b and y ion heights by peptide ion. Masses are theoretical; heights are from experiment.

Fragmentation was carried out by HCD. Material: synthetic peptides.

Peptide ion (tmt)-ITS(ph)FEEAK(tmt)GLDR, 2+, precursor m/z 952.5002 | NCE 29
175.1190 100 y1
290.1459 6 y2
343.2543 66 b1
444.3019 27 b2
460.2514 17 y4
509.2982 4 y7^2+
647.3536 9 y9^2+
817.5093 5 y5
865.4443 11 b11^2+
887.4113 8 b5
888.5464 30 y6
1016.4539 7 b6
1017.5891 20 y7
1146.6316 9 y8
1293.7001 19 y9
1729.8813 7 b11

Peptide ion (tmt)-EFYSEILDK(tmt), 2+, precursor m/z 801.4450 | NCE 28
359.2128 28 b1
376.2757 100 y1
491.3027 16 y2
506.2812 19 b2
604.3867 16 y3
669.3445 17 b3
717.4708 14 y4
756.3766 8 b4
846.5134 5 y5
885.4192 18 b5
933.5454 19 y6
998.5032 13 b6
1096.6088 11 y7
1111.5873 9 b7
1226.6143 42 b8
1243.6771 13 y8

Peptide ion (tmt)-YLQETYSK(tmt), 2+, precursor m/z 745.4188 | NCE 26
376.2757 37 y1
393.2336 100 b1
463.3078 42 y2
506.3176 77 b2
626.3711 44 y3
634.3762 49 b3
727.4188 79 y4
763.4188 76 b4
856.4614 57 y5
864.4664 37 b5
984.5200 77 y6
1027.5298 27 b6
1097.6040 92 y7
1114.5618 26 b7

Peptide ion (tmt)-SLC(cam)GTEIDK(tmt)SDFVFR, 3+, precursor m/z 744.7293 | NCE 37
175.1190 71 y1
317.2022 39 b1
322.1874 12 y2
421.2558 6 y3
430.2863 24 b2
564.3242 88 y7^2+
568.3242 100 y4
590.3170 16 b3
621.8376 8 y8^2+
647.3384 12 b4
678.3797 18 y9^2+
683.3511 6 y5
731.9024 10 b9^2+
742.9009 4 y10^2+
748.3861 12 b5
770.3832 10 y6
775.4185 6 b10^2+
793.4248 4 y11^2+
821.9355 12 y12^2+
832.9319 98 b11^2+
877.4287 29 b6
901.9509 16 y13^2+
906.4661 29 b12^2+
956.0003 16 b13^2+
958.4929 12 y14^2+
990.5128 8 b7
1029.5345 27 b14^2+
1105.5397 33 b8
1127.6411 6 y7
1242.6680 4 y8
1355.7521 2 y9
1642.8638 2 y12

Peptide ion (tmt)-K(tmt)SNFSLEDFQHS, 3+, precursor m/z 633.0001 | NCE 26
243.1088 64 y2
294.2177 2 b1^2+
371.1674 3 y3
394.7552 4 b3^2+
468.2894 5 b4^2+
511.8054 7 b5^2+
518.2358 11 y4
568.3474 12 b6^2+
587.4281 1 b1
632.8687 53 b7^2+
690.3822 100 b8^2+
763.9164 35 b9^2+
827.9457 91 b10^2+
1526.8256 1 b9

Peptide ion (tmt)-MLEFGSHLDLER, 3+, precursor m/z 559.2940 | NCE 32
175.1190 28 y1
304.1616 4 y2
361.2107 9 b1
391.7114 63 y6^2+
417.2456 35 y3
435.2274 17 y7^2+
463.7382 14 y8^2+
474.2948 16 b2
516.2627 42 b7^2+
532.2725 73 y4
537.2723 35 y9^2+
572.8047 11 b8^2+
601.7936 2 y10^2+
603.3373 74 b3
630.3182 41 b9^2+
645.3566 100 y5
658.3357 4 y11^2+
686.8602 7 b10^2+
750.4058 13 b4
751.3815 15 b11^2+
782.4155 22 y6
807.4272 34 b5
869.4476 9 y7
894.4592 61 b6
926.4690 14 y8
1031.5182 2 b7
1073.5375 5 y9
1202.5801 2 y10

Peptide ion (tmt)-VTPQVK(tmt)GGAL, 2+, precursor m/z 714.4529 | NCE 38
329.2386 100 b1
387.2578 2 y6^2+
430.2863 89 b2
499.8134 11 y8^2+
550.3373 5 y9^2+
556.3656 30 b6^2+
584.8763 13 b7^2+
613.3871 25 b8^2+
648.9056 28 b9^2+
655.3976 19 b4
674.4398 38 y5
754.4661 13 b5
773.5082 19 y6
901.5668 5 y7
998.6196 72 y8
1099.6672 39 y9
1225.7668 1 b8

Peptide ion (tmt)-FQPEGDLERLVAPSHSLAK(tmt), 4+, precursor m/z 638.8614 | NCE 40
376.2757 90 y1
377.2386 21 b1
392.7476 5 y5^2+
447.3128 100 y2
484.7899 3 y7^2+
505.2972 56 b2
520.3085 4 y8^2+
560.3969 53 y3
602.3500 5 b3
647.4290 98 y4
651.3380 18 b9^2+
665.0162 4 b16^3+
707.8801 17 b10^2+
731.3926 13 b4
757.4142 42 b11^2+
784.4879 4 y5
792.9328 66 b12^2+
841.4592 16 b13^2+
884.9752 70 b14^2+
903.4410 34 b6
1016.5250 9 b7
1024.5706 5 y17^2+
1145.5676 6 b8

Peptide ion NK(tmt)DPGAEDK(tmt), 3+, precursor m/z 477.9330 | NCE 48
376.2757 100 y1
472.3081 59 b2
491.3027 47 y2
587.3350 70 b3
620.3453 34 y3
691.3824 12 y4
748.4039 29 y5
845.4566 6 y6